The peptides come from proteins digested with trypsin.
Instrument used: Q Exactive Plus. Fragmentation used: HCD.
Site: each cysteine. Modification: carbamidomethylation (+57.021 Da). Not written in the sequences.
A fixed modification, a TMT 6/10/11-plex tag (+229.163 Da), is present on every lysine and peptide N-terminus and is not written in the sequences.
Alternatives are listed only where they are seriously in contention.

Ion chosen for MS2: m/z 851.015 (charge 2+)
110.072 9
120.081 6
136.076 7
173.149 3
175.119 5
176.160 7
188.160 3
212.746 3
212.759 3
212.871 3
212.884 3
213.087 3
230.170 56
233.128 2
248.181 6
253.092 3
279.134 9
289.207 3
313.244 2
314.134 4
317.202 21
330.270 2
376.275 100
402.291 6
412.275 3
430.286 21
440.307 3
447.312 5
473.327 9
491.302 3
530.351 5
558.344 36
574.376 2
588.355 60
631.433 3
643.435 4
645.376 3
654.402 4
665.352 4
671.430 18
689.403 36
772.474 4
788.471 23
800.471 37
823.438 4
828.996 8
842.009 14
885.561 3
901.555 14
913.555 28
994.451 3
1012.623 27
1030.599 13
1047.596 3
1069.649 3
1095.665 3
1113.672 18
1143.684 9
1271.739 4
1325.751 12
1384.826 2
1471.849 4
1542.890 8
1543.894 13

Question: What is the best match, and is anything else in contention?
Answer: SLQLEIVTPDK
Match confidence: almost certain, 99%

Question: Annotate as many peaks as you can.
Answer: internal PD = 213.087 | tag ion = 230.170 | a1 = 289.207 | internal TPD = 314.134 | b1 = 317.202 | y1 = 376.275 | a2 = 402.291 | b2-H2O = 412.275 | b2 = 430.286 | y2 = 491.302 | a3 = 530.351 | b3 = 558.344 | y3 = 588.355 | a4 = 643.435 | b4-NH3 = 654.402 | b4 = 671.430 | y4 = 689.403 | a5 = 772.474 | y5 = 788.471 | b5 = 800.471 | precursor-H2O++ = 842.009 | a6 = 885.561 | y6 = 901.555 | b6 = 913.555 | b7 = 1012.623 | y7 = 1030.599 | b8-H2O = 1095.665 | b8 = 1113.672 | y8 = 1143.684 | y9 = 1271.739 | b10 = 1325.751 | y10 = 1384.826